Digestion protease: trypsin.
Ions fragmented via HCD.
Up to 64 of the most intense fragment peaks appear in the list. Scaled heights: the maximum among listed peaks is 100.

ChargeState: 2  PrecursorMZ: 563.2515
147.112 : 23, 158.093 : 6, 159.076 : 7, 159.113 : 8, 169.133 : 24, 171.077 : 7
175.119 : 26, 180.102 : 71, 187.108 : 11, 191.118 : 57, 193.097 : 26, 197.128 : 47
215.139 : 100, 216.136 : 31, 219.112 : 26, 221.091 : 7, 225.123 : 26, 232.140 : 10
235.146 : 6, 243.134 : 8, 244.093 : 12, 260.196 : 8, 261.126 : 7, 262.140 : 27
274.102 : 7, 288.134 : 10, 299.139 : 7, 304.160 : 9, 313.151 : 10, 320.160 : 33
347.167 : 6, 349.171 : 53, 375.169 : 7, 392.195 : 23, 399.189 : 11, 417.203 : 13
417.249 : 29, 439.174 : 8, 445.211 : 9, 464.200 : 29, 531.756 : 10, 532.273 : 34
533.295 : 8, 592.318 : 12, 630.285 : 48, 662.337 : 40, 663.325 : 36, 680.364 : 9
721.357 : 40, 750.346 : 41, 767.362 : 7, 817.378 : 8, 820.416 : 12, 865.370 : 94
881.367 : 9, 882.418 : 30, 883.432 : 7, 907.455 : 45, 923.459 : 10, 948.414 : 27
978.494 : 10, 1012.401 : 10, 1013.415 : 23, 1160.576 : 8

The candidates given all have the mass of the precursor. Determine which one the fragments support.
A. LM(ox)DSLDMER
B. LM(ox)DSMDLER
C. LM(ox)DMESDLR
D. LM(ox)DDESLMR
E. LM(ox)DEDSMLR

Option: B; peptide: LM(ox)DSMDLER. b and y ion matches: 7 for A, 9 for B, 5 for C, 5 for D and 5 for E.

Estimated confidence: 0.99
Matched peaks:
158.09	y1-NH3
175.12	y1
197.13	b2-CH4SO
261.13	b2
304.16	y2
399.19	b4-CH4SO
417.25	y3
532.27	y4
663.33	y5
750.35	y6
865.37	y7
948.41	y8-CH4SO
1012.40	y8